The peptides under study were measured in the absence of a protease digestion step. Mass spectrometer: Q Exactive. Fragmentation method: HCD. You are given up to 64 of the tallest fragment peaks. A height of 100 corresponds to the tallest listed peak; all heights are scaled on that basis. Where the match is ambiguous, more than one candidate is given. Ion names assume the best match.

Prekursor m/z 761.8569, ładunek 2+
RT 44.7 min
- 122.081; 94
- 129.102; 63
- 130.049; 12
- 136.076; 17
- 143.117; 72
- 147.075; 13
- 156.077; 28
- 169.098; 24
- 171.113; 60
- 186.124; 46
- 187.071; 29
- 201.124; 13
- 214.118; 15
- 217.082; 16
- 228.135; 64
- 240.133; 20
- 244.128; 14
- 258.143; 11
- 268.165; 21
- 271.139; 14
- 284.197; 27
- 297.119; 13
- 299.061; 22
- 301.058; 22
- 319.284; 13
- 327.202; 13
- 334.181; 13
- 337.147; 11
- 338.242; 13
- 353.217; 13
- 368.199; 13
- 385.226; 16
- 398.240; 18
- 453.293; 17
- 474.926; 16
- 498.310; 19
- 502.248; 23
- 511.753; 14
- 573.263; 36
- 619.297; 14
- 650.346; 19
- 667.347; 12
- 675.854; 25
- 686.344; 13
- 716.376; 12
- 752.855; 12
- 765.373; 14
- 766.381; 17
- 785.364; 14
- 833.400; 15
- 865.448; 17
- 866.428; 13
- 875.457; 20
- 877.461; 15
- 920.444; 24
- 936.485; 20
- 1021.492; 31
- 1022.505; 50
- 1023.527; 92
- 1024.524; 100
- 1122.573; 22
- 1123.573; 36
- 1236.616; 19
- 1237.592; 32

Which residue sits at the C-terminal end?
Histidine, written H.

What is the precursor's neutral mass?
The expression (m/z − 1.00728) × 2 evaluates to 1521.699 Da.

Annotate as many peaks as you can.
156.077	y1
573.263	y5
686.344	y6
920.444	y8
1021.492	y9
187.071	b2
502.248	y9-H2O++
258.143	a3
752.855	parent-H2O++

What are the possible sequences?
- EGVSETSFLSKSDH	99%